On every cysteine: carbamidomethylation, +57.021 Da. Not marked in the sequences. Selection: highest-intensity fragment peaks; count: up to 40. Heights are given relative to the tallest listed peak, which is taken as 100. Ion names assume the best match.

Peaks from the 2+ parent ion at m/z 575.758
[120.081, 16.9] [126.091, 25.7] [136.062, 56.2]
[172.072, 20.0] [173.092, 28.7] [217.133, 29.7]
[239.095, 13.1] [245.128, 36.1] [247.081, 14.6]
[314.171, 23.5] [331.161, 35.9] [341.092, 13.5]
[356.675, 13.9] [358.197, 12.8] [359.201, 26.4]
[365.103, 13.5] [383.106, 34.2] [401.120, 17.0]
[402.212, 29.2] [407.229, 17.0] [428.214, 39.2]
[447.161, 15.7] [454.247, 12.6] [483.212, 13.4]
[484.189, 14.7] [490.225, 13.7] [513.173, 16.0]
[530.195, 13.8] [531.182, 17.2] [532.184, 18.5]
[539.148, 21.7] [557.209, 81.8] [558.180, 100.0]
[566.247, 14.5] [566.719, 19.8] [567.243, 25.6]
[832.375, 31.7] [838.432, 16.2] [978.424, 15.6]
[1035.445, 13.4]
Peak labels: y2 +GP (173.092); y9 (832.375); y10^2+ +F (490.225); b2 +GN (172.072); b10 (978.424); b11 +G (1035.445); prec-17^2+ (567.243); imm(F) (120.081)
Peptide call: GNFGGSRNMGGP [0.90]
Modifications: none
Formula: C46H71N17O16S
Theoretical neutral mass: 1149.4985 Da
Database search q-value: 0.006
Residues the ladder does not order: G1-N2, G4-G10

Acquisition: The sample is from Homo sapiens. Sample conditions: strain: A375; material: melanoma cells; extract: MHC class I immunopeptides (mild acid elution); method: Orbitrap Astral, data dependent acquisition. Undigested sample; no protease applied. Fragmentation | HCD.